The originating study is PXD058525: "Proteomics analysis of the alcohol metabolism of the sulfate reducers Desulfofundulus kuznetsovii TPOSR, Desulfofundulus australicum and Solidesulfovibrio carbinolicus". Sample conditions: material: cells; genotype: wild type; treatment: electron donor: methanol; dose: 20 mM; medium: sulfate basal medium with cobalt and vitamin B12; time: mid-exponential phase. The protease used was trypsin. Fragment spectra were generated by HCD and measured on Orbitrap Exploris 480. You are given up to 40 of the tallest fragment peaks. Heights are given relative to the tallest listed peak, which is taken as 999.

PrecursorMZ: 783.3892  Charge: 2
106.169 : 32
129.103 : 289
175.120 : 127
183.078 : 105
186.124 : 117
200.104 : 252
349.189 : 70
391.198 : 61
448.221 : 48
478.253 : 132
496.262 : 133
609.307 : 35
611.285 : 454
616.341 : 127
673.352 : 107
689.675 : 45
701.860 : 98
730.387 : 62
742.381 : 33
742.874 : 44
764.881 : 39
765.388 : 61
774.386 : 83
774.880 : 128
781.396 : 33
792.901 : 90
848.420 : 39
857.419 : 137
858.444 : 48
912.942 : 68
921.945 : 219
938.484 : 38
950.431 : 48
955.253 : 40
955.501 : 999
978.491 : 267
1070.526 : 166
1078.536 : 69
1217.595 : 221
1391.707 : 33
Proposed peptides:
1. FGKYDPQNPTKDR - 0.90
Calculated monoisotopic mass: 1564.7634 Da; Precursor error: +0.3 ppm; Share of listed intensity explained: 53%; Neutral mass: 1564.764 Da
Annotation:
mz,ion
175.120,y1
186.124,int(GK)
349.189,int(GKY)
478.253,y8^2
496.262,b4
611.285,b5
616.341,y5
730.387,y6
774.386,prec-18^2
774.880,prec-17^2
858.444,y7
938.484,y8-17
950.431,b8
955.501,y8
1070.526,y9